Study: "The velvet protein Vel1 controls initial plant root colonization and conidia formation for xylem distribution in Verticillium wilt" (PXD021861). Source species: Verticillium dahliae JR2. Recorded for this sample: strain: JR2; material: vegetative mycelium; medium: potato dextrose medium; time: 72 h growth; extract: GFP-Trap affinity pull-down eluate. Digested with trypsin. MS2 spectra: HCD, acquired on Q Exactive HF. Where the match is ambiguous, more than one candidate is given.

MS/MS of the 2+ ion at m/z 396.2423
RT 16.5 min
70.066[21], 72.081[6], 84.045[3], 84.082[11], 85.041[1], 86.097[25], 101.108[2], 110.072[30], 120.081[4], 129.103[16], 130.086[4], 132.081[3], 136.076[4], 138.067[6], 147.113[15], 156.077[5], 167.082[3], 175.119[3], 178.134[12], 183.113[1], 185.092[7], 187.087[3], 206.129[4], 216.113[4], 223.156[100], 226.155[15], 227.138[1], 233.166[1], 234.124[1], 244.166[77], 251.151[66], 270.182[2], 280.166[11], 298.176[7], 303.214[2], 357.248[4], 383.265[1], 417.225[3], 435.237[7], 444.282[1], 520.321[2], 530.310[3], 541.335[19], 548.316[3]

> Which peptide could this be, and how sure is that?
HIPSIPK
Certainty: almost certain

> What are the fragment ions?
70.066 immonium P
84.082 immonium K-NH3
86.097 immonium L/I
101.108 immonium K
110.072 immonium H
129.103 y1-H2O
130.086 y1-NH3
147.113 y1
167.082 int(PS-H2O)
185.092 int(PS)
223.156 a2
226.155 y2-H2O
227.138 y2-NH3
244.166 y2
251.151 b2
280.166 int(IPS-H2O)
298.176 int(IPS)
357.248 y3
417.225 b4-H2O
435.237 b4
444.282 y4
520.321 a5
530.310 b5-H2O
541.335 y5
548.316 b5

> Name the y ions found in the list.
y1, y2, y3, y4 and y5.

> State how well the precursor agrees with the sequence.
Compared with the calculated m/z (396.2423), the error amounts to -0.1 ppm.